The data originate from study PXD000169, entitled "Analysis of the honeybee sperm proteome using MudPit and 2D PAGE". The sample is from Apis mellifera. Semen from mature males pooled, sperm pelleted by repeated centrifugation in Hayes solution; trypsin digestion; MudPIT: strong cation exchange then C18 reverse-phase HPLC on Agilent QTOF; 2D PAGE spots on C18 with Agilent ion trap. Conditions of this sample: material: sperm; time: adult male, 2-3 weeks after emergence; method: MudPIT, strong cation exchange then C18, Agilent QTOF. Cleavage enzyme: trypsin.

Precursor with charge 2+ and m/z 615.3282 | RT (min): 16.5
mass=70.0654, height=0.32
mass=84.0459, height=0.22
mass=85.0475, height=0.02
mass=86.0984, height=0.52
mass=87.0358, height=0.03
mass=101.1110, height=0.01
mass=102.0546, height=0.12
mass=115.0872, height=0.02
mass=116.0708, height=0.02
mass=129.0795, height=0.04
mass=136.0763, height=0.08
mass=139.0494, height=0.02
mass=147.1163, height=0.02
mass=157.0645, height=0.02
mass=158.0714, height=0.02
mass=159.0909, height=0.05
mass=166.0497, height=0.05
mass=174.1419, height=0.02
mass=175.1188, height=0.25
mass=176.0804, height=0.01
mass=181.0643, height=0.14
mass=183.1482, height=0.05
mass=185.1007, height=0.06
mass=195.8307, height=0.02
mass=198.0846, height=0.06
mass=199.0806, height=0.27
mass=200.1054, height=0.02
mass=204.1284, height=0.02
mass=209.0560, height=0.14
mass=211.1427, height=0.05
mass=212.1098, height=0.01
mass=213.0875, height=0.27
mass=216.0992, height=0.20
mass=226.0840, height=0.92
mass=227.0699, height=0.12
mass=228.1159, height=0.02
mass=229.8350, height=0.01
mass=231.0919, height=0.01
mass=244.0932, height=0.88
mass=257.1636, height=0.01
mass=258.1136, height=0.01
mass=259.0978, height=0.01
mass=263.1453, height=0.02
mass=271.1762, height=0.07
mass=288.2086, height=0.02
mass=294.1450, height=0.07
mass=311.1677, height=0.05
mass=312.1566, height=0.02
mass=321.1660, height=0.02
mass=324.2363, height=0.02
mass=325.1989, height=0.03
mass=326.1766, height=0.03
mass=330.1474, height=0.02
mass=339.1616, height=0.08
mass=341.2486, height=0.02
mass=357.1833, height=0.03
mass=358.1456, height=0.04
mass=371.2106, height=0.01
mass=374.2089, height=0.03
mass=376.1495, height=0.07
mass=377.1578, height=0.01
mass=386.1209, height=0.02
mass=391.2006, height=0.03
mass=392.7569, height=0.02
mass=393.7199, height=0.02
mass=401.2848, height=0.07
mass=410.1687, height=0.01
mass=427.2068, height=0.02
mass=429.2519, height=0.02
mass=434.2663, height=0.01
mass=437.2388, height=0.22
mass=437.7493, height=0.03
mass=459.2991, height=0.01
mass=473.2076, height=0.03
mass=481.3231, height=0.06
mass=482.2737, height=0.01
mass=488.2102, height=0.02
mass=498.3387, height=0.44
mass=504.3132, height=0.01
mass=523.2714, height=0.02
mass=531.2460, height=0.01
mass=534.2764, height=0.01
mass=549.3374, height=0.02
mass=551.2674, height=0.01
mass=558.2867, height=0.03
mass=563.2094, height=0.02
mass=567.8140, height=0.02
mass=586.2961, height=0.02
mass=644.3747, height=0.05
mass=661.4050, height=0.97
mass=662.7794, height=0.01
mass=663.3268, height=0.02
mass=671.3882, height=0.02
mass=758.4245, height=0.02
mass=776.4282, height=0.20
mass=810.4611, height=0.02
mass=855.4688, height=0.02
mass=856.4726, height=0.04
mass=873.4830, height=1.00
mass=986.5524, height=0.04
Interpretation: ENLPDYPIIR
Assignment confidence: 99%
Modified residues: none | Share of listed intensity explained: 79% | Bonds covered: 8 of 9 | Specificity: one end was not made by the enzyme
Annotated peaks: 70.07 -> P immonium, 84.05 -> E-H2O immonium, 85.05 -> E-H2O immonium iso1, 86.10 -> L/I immonium, 102.05 -> a1+, 136.08 -> Y immonium, 175.12 -> y1+, 183.15 -> internal LP-CO, 211.14 -> internal LP, 213.09 -> internal PD, 216.10 -> a2+, 226.08 -> b2-H2O+, 227.07 -> b2-NH3+, 244.09 -> b2+, 271.18 -> y2-NH3+, 288.21 -> y2+, 326.18 -> internal LPD, 339.16 -> b3-H2O+, 357.18 -> b3+, 374.21 -> internal YPI, 376.15 -> internal PDY, 377.16 -> internal PDY iso1, 401.28 -> y3+, 437.24 -> y7++, 473.21 -> internal PDYP, 481.32 -> y4-NH3+, 498.34 -> y4+, 644.37 -> y5-NH3+, 661.41 -> y5+, 758.42 -> y6-H2O+, 776.43 -> y6+, 855.47 -> y7-H2O+, 856.47 -> y7-NH3+, 873.48 -> y7+, 986.55 -> y8+